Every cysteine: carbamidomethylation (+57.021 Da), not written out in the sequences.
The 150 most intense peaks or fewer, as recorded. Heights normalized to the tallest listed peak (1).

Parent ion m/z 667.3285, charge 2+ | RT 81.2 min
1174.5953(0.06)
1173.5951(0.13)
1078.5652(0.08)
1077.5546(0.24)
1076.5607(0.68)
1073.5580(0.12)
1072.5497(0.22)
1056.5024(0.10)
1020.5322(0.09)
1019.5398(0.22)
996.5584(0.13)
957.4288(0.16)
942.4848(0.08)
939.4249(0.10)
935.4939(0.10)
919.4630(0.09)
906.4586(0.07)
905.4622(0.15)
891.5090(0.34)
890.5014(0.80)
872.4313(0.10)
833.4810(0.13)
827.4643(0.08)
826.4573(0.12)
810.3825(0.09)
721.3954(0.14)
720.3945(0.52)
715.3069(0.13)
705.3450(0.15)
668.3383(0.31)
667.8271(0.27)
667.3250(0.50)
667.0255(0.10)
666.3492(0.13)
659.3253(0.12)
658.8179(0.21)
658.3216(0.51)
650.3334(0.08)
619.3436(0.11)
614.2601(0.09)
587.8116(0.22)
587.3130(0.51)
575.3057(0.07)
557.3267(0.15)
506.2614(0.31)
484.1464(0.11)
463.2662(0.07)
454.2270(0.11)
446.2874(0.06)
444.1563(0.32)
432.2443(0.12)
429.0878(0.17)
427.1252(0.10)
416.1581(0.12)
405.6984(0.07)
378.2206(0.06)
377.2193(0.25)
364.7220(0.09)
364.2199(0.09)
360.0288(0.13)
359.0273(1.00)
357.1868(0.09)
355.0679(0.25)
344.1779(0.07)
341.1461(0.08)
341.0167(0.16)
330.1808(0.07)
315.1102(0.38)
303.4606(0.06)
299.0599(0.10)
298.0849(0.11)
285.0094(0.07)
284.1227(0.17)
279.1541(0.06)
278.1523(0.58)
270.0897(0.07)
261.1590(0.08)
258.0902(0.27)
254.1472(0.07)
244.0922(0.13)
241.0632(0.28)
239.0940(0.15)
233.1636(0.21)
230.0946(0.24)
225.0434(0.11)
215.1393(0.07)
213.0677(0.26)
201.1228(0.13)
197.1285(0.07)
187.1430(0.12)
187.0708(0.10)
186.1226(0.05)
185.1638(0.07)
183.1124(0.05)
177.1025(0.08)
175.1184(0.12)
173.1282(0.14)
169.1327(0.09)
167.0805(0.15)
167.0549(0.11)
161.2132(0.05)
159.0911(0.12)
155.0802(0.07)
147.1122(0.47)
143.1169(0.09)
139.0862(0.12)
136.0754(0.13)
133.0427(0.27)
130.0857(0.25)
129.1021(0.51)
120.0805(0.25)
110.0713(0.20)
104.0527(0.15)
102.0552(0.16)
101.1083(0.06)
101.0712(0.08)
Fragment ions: y1 at 147.1122 | y2 at 278.1523 | y3 at 377.2193 | y4 at 506.2614 | y5 at 619.3436 | y6 at 720.3945 | y7 at 833.4810 | y8 at 890.5014 | y9 at 1019.5398 | y10 at 1076.5607 | y11 at 1173.5951 | y11 2+ at 587.3130 | b2 at 258.0902 | b3 at 315.1102 | b4 at 444.1563 | b6 at 614.2601 | b7 at 715.3069 | b9 at 957.4288 | b10 at 1056.5024 | y1-H2O at 129.1021 | y1-NH3 at 130.0857 | b8-H2O at 810.3825 | b9-H2O at 939.4249 | a1 at 133.0427 | a2 at 230.0946 | a4 at 416.1581 | p-H2O 2+ at 658.3216 | p 2+ at 667.3250 | internal PG at 155.0802 | internal GE at 187.0708 | internal IT-CO at 187.1430 | internal IT-H2O at 197.1285 | internal IT at 215.1393 | internal GEG at 244.0922 | internal PGE at 284.1227 | internal PGEG at 341.1461 | internal TIE at 344.1779 | internal PGEGI at 454.2270 | Imm-K at 101.1083 | Imm-E at 102.0552 | Imm-M at 104.0527 | y2 13C at 279.1541 | y3 13C at 378.2206 | y11 2+ 13C at 587.8116 | p-H2O 2+ 13C at 658.8179 | p-H2O 2+ 13C2 at 659.3253 | p 2+ 13C at 667.8271 | y6 13C at 721.3954 | y8 13C at 891.5090 | y10 13C at 1077.5546 | y10 13C2 at 1078.5652 | y11 13C at 1174.5953
Best match: CPGEGITIEVMK (99%)
Modifications: only the fixed ones | Molecular formula: C56H96N14O19S2 | Monoisotopic mass: 1332.6418 Da | Error: +0.5 ppm | Matched intensity: 58% | Cleavages seen: 11 of 11 | Precursor neutral mass: 1332.642 Da
Probable second peptide in the scan: YRPQAPIVAVTVNESISR (3+), giving y1 at 175.1184 | y6 at 705.3450 | b7 at 826.4573 | y8 at 905.4622 | b9 at 996.5584

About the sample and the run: Sample: Bacillus atrophaeus ATCC 9372. Experimental condition: strain: ATCC 9372; material: spores; extract: SDS-PAGE single band, trypsin digest. Protease: trypsin. Instrument for these spectra: Q Exactive HF.